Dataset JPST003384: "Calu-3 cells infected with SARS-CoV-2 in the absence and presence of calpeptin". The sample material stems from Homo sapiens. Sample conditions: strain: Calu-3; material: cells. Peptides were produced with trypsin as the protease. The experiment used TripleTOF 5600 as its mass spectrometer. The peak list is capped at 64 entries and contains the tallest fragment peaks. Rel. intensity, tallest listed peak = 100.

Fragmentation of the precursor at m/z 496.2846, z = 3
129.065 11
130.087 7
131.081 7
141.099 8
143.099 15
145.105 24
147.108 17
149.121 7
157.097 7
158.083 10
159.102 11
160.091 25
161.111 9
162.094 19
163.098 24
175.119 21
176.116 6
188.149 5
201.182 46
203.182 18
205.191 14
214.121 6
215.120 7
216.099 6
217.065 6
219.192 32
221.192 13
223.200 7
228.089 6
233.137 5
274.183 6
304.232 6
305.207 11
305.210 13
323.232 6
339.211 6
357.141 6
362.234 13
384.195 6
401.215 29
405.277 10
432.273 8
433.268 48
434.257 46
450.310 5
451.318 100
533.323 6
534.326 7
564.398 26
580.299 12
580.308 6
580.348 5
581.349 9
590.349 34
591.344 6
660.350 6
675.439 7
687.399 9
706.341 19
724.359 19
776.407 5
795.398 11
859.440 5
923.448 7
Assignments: y1 = 451.318, y2 = 564.398, b1 = 433.268, b2 = 580.308, b4 = 724.359, b5 = 795.398, b6 = 923.448, y3-NH3 = 675.439, b4-H2O = 706.341, a1 = 405.277, int SGA = 216.099, whole tag = 305.210
Shortlist: {"(itraq8)-QM(ox)SGAQIK(itraq8)": 0.90}
Modifications: an iTRAQ 8-plex tag on the N-terminus, oxidation on M2 and an iTRAQ 8-plex tag on K8
Chemical formula: C49[13C]14H111N17[15N]2O19S
Calculated monoisotopic mass: 1485.8435 Da
Error: -7.7 ppm
Explained intensity: 30%
Backbone bonds with an ion: 6 of 7
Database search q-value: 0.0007
Residues whose order the peaks leave open: S3-G4